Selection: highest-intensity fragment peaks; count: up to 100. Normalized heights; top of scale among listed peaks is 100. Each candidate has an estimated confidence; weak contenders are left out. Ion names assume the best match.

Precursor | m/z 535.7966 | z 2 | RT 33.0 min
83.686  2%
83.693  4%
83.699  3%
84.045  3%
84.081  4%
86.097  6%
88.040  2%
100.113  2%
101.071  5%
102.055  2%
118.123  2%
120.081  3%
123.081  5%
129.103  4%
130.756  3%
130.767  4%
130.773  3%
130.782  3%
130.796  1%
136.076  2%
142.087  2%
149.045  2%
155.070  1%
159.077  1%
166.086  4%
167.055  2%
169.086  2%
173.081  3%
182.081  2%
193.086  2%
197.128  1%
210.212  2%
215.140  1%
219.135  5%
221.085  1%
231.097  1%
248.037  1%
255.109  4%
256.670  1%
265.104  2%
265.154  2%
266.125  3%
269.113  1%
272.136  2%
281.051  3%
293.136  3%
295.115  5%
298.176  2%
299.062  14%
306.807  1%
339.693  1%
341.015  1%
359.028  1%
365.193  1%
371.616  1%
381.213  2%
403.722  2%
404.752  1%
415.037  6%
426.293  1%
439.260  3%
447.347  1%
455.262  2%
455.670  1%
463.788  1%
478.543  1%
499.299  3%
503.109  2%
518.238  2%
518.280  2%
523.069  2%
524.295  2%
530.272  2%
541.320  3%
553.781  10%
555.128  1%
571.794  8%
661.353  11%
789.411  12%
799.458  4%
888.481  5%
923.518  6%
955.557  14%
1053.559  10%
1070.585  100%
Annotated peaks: {"166.086": "y1", "265.154": "y2", "530.272": "y4", "799.458": "y6", "955.557": "y7", "272.136": "b2", "541.320": "b4", "339.693": "b5(2+)", "403.722": "b6(2+)", "255.109": "b2-NH3", "524.295": "b4-NH3", "661.353": "b5-NH3", "789.411": "b6-NH3", "888.481": "b7-NH3", "88.040": "a1", "1070.585": "prec", "365.193": "int(HQV)", "426.293": "int(RLR)", "84.045": "immonium Q-NH3", "86.097": "immonium L/I", "101.071": "immonium Q", "120.081": "immonium F"}
Top candidate: DRLRHQVF
Assignment confidence: low, 50%
Could also be: DRIRHQVF [low, 50%]

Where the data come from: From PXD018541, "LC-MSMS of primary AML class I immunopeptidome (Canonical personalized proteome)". The sample comes from Homo sapiens. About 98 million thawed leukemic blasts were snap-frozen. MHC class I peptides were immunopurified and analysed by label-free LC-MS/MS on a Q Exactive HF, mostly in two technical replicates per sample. Sample details: material: leukemic blasts; clinical group: acute myeloid leukemia; extract: MHC class I peptides. The peptides were not produced by a protease digestion step. The experiment used Q Exactive HF as its mass spectrometer.